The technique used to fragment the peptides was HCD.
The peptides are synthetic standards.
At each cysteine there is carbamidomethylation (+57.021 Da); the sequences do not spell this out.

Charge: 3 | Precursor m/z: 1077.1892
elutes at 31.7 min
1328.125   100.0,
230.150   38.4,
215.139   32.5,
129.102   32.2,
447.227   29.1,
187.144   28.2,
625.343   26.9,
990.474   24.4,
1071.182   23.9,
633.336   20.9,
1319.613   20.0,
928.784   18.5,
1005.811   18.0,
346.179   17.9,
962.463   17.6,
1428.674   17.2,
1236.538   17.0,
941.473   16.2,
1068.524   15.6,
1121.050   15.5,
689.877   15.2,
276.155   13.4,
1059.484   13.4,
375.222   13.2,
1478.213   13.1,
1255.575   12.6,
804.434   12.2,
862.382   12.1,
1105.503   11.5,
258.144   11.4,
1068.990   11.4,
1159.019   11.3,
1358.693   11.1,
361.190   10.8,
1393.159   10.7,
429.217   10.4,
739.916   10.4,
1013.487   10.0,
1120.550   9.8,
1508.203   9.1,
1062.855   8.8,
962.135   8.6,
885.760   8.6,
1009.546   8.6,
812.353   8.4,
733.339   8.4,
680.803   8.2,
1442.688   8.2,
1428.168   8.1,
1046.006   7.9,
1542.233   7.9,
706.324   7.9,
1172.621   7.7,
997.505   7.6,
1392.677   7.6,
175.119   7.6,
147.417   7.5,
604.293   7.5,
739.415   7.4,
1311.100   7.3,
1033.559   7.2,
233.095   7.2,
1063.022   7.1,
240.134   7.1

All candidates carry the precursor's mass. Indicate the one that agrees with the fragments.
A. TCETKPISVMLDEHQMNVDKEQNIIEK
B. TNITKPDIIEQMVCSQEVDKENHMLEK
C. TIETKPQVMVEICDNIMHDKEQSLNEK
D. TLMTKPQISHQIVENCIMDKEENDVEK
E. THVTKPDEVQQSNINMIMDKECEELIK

D (TLMTKPQISHQIVENCIMDKEENDVEK).

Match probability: 99%
Fragment matches: y2 (276.155) | y3 (375.222) | y5 (604.293) | y6 (733.339) | y7 (862.382) | y8 (990.474) | y9 (1105.503) | y10 (1236.538) | y13++ (812.353) | y19++ (1159.019) | y22++ (1328.125) | y24++ (1442.688) | y24+++ (962.135) | y25++ (1508.203) | y25+++ (1005.811) | b2 (215.139) | b3 (346.179) | b4 (447.227) | b11++ (633.336) | b12++ (689.877) | b13++ (739.415) | b17++ (997.505) | b18++ (1063.022) | b19++ (1120.550) | b24++ (1428.168) | b26++ (1542.233) | y1-H2O (129.102) | y2-H2O (258.144) | y22-NH3++ (1319.613) | b4-H2O (429.217) | a2 (187.144) | precursor-H2O+++ (1071.182) | internal TK (230.150) | internal MT (233.095) | internal MTK (361.190) | b13++ 13C (739.916) | y24+++ 13C (962.463) | b19++ 13C (1121.050) | b24++ 13C (1428.674)